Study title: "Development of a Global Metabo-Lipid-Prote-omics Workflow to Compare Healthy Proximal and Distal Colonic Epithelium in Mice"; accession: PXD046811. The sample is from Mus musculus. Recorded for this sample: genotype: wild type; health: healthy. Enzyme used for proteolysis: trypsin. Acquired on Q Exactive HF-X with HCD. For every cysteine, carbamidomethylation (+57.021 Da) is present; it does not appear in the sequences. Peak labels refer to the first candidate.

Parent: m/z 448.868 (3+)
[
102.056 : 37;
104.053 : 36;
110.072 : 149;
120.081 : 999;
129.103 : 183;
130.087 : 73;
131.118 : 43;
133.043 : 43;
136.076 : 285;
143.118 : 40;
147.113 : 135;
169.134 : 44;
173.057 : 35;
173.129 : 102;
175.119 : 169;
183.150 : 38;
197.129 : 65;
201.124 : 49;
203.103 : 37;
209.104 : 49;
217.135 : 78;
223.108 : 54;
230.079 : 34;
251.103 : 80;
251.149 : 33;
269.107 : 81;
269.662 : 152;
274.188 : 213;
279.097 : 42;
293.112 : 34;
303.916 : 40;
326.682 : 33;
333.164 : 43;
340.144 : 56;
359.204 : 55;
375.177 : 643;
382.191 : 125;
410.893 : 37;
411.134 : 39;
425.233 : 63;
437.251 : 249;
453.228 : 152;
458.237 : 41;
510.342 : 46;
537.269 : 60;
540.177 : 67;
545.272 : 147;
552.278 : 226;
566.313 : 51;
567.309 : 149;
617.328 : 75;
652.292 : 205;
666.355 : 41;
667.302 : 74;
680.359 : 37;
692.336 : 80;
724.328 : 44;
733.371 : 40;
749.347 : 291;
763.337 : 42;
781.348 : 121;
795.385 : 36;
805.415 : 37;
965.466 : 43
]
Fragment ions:
y1 +K: 147.113
y4 +SHS: 458.237
y5 +S: 545.272
y6 +F: 692.336
y7 +L: 805.415
b3 +CSY: 411.134
b4 +E: 540.177
y1-H2O: 129.103
y1-NH3: 130.087
a1: 133.043
Imm-E: 102.056
Imm-H: 110.072
Imm-F: 120.081
Imm-Y: 136.076
Peptide: CSYELFSSHSK (99%)
PTMs: only the fixed ones; Intensity explained: 34%; Bonds covered: 6 of 10; Source protein: Methionine-R-sulfoxide reductase B1 (Msrb1, Q9JLC3); Position in protein: 26-36; Taxon: Mus musculus
Likely co-fragmented peptide: LMHAIGGDDYVR/3 at m/z 449.56, with y1 175.119, y2 274.188, b3 382.191, y3 437.251, b4 453.228, y4 552.278, b5 566.313, y5 667.302, b7 680.359, y6 724.328, y7 781.348, b8 795.385, y9 965.466